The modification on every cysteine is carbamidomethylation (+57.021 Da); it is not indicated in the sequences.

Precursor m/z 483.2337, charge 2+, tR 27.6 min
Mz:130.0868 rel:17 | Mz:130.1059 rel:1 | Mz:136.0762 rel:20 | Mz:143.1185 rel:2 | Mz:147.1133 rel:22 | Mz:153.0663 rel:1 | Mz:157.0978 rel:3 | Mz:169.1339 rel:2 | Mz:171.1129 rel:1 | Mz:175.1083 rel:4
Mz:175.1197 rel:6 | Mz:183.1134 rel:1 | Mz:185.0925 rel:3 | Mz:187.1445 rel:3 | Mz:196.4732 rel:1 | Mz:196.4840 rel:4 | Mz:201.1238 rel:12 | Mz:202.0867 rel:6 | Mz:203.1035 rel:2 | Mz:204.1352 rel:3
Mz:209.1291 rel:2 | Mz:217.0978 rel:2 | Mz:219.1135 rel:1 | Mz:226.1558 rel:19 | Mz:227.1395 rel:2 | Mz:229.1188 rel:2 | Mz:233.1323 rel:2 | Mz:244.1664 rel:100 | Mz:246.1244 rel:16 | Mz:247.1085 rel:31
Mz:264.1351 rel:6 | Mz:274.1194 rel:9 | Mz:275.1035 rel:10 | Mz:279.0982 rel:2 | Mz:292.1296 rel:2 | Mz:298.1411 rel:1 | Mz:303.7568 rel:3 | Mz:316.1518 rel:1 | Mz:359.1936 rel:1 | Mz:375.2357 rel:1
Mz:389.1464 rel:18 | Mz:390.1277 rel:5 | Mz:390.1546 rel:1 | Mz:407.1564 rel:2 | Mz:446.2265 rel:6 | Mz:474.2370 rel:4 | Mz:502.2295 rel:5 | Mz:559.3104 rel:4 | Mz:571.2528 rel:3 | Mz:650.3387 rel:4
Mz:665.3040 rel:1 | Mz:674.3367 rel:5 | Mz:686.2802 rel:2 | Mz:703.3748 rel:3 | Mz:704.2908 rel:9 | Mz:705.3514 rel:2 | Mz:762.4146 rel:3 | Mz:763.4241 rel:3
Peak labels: y2 (244.17) | y1 (147.11) | imm(Y) (136.08) | y2-H2O (226.16) | b3-H2O (389.15) | y1-NH3 (130.09) | int(IS) (201.12) | b2-NH3 (275.10) | b2-H2O (274.12) | b6-H2O (704.29) | y4 (446.23) | a2 (264.14) | b3-NH3 (390.13) | y6 (674.34) | b4-H2O (502.23) | y5 (559.31) | y2-NH3 (227.14) | int(DI) (229.12) | int(YD) (279.10) | b2 (292.13) | b3 (407.16) | int(IS-H2O) (183.11) | y3 (359.19) | int(DIS-H2O) (298.14) | int(DIS) (316.15)
Ranked matches:
  QYDISDPK: 0.99
Formula: C42H64N10O16
Monoisotopic mass: 964.4502 Da
Explained intensity: 69%
Bonds covered: 6 of 7
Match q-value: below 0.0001
Precursor neutral mass: 964.453 Da
Order not fixed by the main ion series: Q1-Y2

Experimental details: The material is from Equus caballus. Experimental condition: material: dental pulp of cheek tooth; extract: guanidine hydrochloride extract. Enzymatic digestion was performed using trypsin. Instrument of acquisition: Q Exactive HF.